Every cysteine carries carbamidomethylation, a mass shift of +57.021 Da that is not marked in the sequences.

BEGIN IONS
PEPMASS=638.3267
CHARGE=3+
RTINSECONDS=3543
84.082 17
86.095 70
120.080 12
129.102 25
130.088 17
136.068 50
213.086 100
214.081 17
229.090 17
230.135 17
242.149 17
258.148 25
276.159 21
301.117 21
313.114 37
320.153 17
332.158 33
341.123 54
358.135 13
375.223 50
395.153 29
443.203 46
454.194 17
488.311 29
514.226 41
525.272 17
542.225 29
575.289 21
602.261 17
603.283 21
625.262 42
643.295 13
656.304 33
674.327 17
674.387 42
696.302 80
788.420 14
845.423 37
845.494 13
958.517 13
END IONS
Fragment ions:
ion	m/z
y2	276.16
y3	375.22
y4	488.31
y6	674.39
y7	788.42
y8	845.42
y9	958.52
b4	395.15
b5	542.23
b6	643.30
y1-18	129.10
y1-17	130.09
y2-18	258.15
b6-18	625.26
b7-18	696.30
a5	514.23
int(PD)	213.09
int(GNG)	229.09
int(AAV)	242.15
int(NGE)	301.12
int(GNGE)	358.14
int(PDFTAA)	603.28
Imm-K-17	84.08
Imm-L/I	86.10
Imm-F	120.08
Likeliest peptide: (pyro)-QAPDFTAAAVLGNGEIVEK (0.99)
Precursor mass error: +0.2 ppm | Bond coverage: 10 of 18 | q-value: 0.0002 | Observed mass: 1911.958 Da

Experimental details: Protein digestion was performed with trypsin.